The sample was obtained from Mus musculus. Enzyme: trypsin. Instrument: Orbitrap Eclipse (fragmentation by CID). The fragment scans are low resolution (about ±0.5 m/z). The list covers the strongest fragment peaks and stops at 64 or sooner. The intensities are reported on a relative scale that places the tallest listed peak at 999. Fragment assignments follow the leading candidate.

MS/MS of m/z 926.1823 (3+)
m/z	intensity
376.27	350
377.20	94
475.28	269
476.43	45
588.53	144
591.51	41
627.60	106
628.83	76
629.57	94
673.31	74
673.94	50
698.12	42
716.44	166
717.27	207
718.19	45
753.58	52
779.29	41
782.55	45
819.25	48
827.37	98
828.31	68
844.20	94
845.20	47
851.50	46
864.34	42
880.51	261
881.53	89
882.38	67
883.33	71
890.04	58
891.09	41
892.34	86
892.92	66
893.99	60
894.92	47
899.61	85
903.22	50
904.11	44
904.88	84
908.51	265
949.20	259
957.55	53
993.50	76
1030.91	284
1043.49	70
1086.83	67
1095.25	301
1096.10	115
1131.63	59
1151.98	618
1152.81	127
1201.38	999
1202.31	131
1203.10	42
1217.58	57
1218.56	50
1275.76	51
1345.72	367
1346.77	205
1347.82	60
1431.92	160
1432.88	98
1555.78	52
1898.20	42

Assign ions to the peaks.
y1 376.27 | y2 475.28 | y3 588.53 | y4 717.27 | y5 880.51 | y6 993.50 | y10 1431.92 | y10²⁺ 716.44 | b4 627.60 | b6 827.37 | b8 1043.49 | b10 1217.58 | b12 1345.72 | b12²⁺ 673.31 | b14 1555.78 | b16²⁺ 892.34 | b17²⁺ 949.20 | b19²⁺ 1095.25 | b20²⁺ 1151.98 | b21²⁺ 1201.38 | b18²⁺ or y17-H2O²⁺ 1030.91 | y1 M+1 377.20 | y2 M+1 476.43 | y4 M+1 718.19 | b6 M+1 828.31 | y5 M+1 881.53 | b10 M+1 1218.56 | b12 M+1 1346.77 | y10 M+1 1432.88

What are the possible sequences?
(+229.16)-QLGVAESESSGAPIDLLYELVK(+229.16)
Confidence: near certain

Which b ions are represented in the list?
b4, b6, b8, b10, b12, b14, b16, b17, b19, b20 and b21.

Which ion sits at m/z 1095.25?
Ion: b19²⁺. m/z: 1095.25. Corresponds to the first 19 residues (QLGVAESESSGAPIDLLYE), charge 2+.

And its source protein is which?
Protein Wiz (Wiz, O88286), residues 928 to 949.